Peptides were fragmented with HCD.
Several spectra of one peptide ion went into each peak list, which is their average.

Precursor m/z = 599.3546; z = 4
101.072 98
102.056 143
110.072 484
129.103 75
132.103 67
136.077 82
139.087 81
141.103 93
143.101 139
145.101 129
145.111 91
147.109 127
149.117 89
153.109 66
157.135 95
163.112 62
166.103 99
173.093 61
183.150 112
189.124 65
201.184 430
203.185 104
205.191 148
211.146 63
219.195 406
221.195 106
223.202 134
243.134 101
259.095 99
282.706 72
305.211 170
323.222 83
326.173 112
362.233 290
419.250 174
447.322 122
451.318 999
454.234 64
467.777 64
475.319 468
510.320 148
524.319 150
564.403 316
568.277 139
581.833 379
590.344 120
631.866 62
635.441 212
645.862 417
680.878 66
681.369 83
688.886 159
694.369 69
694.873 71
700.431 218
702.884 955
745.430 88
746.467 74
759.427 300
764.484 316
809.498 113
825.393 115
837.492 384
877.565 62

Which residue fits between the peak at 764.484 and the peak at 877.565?
With a residue mass of 113.084, leucine or isoleucine (L/I) matches the gap of 113.081.

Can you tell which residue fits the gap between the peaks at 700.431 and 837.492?
The peaks are 137.061 apart, matching histidine (H) with residue mass 137.059.

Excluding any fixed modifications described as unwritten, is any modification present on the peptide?
Yes, as follows: an iTRAQ 8-plex tag on the N-terminus and an iTRAQ 8-plex tag on K16.

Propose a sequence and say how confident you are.
(+304.21)-GLPQHPIDQNLIEALK(+304.21) [0.99]

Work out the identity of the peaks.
{"451.318": "y1+", "702.884": "b10++", "110.072": "imm H", "475.319": "b2+", "645.862": "b9++", "837.492": "b5+", "581.833": "b8++", "764.484": "y4+", "564.403": "y2+", "759.427": "b11++", "362.233": "b1+", "700.431": "b4+", "635.441": "y3+", "419.250": "b5++", "305.211": "whole tag", "524.319": "b7++", "102.056": "imm E", "568.277": "internal PIDQN", "447.322": "a2+", "809.498": "a5+", "183.150": "internal LP-CO", "326.173": "internal PID", "243.134": "internal IE", "101.072": "imm Q", "681.369": "internal PIDQNL", "746.467": "y4-H2O+", "282.706": "y2++", "694.873": "b10-NH3++ isotope", "694.369": "b10-NH3++", "454.234": "internal PIDQ", "467.777": "b6++", "211.146": "internal LP", "877.565": "y5+"}

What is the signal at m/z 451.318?
m/z 451.318 is due to y1+, that is, the last residue (K), charge 1+.

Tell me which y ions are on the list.
y1, y2, y3, y4 and y5.

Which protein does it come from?
Elongation factor P--(R)-beta-lysine ligase (epmA, P0A8N7), residues 273 to 288.

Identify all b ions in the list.
b1, b2, b4, b5, b6, b7, b8, b9, b10 and b11.